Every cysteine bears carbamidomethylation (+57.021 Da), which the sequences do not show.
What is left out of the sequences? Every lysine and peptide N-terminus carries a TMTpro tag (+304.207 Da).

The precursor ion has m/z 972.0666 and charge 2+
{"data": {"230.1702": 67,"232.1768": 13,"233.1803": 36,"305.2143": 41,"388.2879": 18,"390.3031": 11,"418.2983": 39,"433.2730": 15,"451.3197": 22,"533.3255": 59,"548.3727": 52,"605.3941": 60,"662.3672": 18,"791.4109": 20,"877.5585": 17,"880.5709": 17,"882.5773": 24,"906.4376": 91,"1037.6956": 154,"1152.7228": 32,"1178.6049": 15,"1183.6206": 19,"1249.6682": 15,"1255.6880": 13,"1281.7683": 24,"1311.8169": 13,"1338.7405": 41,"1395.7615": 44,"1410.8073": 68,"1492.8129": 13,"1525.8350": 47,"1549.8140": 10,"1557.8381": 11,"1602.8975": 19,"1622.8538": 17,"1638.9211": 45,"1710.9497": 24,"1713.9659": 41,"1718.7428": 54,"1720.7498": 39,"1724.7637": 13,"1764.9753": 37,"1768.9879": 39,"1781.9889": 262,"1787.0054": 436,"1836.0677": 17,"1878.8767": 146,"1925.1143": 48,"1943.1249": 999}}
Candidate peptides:
1. LDEEDKGPK, 0.99
Modifications: only the fixed ones
Molecular formula: C67[13C]21H146N14[15N]6O27
Error: -0.3 ppm
Share of listed intensity explained: 54%
Taxon: Python bivittatus
Observed mass: 1942.119 Da
Order not shown by the fragments: none
Annotated peaks:
y1 +K	451.3197
y2 +P	548.3727
y3 +G	605.3941
y4 +K	1037.6956
y5 +D	1152.7228
y6 +E	1281.7683
y7 +E	1410.8073
y8 +D	1525.8350
b1 +L	418.2983
b2 +D	533.3255
b3 +E	662.3672
b4 +E	791.4109
b5 +D	906.4376
b6 +K	1338.7405
b7 +G	1395.7615
b8 +P	1492.8129
a1	390.3031
p	1943.1249
whole tag	305.2143

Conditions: The sample was sourced from Python bivittatus. Digestion was done with trypsin. MS used: Q Exactive HF-X. Peaks come from MaxQuant's processed lists, in which most multiply charged fragments are given as 1+.